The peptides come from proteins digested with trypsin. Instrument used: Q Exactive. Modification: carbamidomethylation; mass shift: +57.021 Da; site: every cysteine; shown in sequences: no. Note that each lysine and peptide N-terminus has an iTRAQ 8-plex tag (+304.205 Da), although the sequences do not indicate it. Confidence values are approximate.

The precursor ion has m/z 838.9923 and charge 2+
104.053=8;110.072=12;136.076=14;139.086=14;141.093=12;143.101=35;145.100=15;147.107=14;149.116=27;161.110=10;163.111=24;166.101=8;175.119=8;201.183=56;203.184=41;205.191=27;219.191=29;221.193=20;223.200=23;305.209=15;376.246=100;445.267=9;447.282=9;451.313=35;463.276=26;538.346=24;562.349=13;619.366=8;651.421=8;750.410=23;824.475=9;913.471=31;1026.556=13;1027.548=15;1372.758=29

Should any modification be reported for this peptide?
No, none to report.

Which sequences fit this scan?
ASVGMYLISK
Estimated confidence: 99%

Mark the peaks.
451.313 = y1; 538.346 = y2; 651.421 = y3; 376.246 = b1; 463.276 = b2; 562.349 = b3; 619.366 = b4; 750.410 = b5; 913.471 = b6; 1026.556 = b7; 445.267 = b2-H2O; 104.053 = M immonium; 136.076 = Y immonium; 305.209 = intact tag

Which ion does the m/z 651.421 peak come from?
m/z 651.421 is due to y3, that is, the last 3 residues (ISK), charge 1+.

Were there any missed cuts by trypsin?
Zero missed sites.

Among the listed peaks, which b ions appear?
b1, b2, b3, b4, b5, b6 and b7.